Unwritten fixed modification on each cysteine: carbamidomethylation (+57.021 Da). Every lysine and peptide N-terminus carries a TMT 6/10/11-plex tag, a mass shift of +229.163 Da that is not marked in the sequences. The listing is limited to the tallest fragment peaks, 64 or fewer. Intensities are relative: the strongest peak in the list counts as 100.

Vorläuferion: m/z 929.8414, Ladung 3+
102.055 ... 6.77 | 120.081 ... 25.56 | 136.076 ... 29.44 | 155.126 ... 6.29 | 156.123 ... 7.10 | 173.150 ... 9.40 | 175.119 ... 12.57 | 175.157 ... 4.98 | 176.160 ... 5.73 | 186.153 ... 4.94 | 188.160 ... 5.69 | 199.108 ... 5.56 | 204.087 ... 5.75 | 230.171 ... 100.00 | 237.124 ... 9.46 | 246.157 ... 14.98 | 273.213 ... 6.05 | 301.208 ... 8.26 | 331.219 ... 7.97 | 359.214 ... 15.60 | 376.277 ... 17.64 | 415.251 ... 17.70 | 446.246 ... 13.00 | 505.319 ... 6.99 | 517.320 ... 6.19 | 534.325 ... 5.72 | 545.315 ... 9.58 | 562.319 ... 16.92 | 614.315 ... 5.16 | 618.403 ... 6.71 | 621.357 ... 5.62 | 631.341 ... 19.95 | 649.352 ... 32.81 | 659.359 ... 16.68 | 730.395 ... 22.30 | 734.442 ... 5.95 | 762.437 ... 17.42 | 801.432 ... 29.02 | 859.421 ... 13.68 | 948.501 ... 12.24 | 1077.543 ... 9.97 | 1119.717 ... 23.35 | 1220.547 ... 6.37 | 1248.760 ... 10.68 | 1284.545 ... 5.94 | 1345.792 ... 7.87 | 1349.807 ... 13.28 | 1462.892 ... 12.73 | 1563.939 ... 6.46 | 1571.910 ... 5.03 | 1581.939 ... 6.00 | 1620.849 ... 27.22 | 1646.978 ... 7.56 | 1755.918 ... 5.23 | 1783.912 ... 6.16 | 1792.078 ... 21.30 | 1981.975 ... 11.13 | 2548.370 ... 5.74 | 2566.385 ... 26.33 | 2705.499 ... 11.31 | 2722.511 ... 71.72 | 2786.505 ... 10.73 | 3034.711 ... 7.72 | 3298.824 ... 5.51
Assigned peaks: {"immonium E": 102.055, "immonium F": 120.081, "whole tag": 230.171, "a1": 331.219, "b1": 359.214, "y1": 376.277, "b2": 446.246, "y2": 505.319, "a3": 517.320, "b3": 545.315, "y3": 618.403, "b4": 659.359, "b5": 730.395, "b6": 801.432, "b7": 948.501, "b8": 1077.543, "y6": 1119.717, "y7": 1248.760, "y8": 1349.807, "y9": 1462.892, "y10": 1563.939, "y11-64": 1646.978}
Peptide matches:
1. ESVNAAFEM[Oxidation]TLTEGSKLEK: 0.99
Calculated monoisotopic mass: 2786.4980 Da
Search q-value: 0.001
Protein's organism: Homo sapiens
Order not fixed by the main ion series: G14-K16

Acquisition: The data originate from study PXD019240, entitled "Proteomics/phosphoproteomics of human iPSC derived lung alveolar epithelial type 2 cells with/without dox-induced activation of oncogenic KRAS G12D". Material from Homo sapiens was analysed. Conditions of this sample: strain: iPSC line with NKX2-1 GFP and SFTPC tdTomato reporters; material: iPSC-derived alveolar epithelial type 2 cells; genotype: doxycycline-inducible KRAS G12D in AAVS1; extract: whole proteome; tmt mix: doxycycline vs vehicle. The protein sample was treated with trypsin for digestion. Measurements were performed with Q Exactive HF-X as the instrument. Peaks come from MaxQuant's processed lists, in which most multiply charged fragments are given as 1+.